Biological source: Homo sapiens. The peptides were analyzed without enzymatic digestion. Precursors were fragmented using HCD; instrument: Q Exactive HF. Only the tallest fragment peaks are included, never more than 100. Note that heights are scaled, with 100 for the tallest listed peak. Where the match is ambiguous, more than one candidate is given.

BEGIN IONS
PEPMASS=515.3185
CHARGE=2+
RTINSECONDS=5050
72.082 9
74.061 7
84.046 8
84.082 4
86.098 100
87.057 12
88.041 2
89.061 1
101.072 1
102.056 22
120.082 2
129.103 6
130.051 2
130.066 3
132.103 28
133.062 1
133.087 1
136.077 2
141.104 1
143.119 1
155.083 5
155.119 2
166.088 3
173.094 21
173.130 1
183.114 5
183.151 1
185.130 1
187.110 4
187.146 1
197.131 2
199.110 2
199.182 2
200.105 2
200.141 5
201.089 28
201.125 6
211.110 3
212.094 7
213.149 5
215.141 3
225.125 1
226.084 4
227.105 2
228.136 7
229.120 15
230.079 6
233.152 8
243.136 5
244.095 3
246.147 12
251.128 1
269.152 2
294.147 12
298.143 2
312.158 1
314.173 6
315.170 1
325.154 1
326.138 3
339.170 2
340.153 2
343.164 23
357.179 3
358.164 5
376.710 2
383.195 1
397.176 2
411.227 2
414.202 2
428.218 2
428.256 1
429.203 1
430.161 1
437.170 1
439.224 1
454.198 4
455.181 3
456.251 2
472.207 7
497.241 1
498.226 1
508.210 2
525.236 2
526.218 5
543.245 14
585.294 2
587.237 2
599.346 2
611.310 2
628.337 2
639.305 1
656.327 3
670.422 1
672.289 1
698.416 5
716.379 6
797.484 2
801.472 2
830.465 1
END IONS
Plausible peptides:
1. EIKEVVVTL | 98%
Modified residues: none | Chemical formula: C47H84N10O15 | Error: +10.4 ppm | Share of listed intensity explained: 38% | Bonds covered: 5 of 8 | Protein's organism: Homo sapiens | Measured neutral mass: 1028.622 Da | Residues whose order the peaks leave open: E1-I2, K3-V5
Annotation: y1 at 132.103; y2 at 233.152; b2 at 243.136; b5 at 599.346; b6 at 698.416; b7 at 797.484; b2-H2O at 225.125; a1 at 102.056; a2 at 215.141; a6 at 670.422; imm. V at 72.082; imm. T at 74.061; imm. E-H2O at 84.046; imm. K-NH3 at 84.082; imm. L/I at 86.098